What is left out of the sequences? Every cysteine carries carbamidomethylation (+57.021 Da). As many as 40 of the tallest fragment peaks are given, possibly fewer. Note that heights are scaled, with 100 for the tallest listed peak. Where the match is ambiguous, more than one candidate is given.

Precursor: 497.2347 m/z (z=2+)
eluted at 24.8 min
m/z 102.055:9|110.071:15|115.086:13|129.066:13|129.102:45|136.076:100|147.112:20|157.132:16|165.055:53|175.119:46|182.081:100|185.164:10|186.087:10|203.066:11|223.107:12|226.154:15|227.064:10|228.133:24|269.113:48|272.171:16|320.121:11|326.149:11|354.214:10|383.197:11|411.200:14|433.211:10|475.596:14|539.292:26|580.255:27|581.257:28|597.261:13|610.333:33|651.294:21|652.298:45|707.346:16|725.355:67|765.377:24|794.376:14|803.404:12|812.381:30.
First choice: KPQNAADSY (99%)
Precursor mass error: -1.5 ppm; Bonds covered: 6 of 8; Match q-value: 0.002; From protein: Complement component C1q receptor (Cd93, O89103); Location: 612-620; Termini: one end was not made by the enzyme; Stretches of unproven order: K1-P2, N4-A5
Peaks accounted for: [(136.076, "Y immonium"), (182.081, "y1"), (186.087, "internal NA"), (203.066, "internal DS"), (226.154, "b2"), (269.113, "y2"), (354.214, "b3"), (411.200, "internal PQNA"), (539.292, "b5"), (597.261, "internal PQNAAD"), (610.333, "b6"), (707.346, "b7-H2O"), (725.355, "b7"), (794.376, "b8-H2O"), (812.381, "b8")]

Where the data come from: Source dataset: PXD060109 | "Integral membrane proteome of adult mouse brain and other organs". Organism of origin: Mus musculus. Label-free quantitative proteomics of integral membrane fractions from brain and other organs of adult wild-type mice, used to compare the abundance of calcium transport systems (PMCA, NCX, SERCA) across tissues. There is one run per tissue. enzyme=trypsin.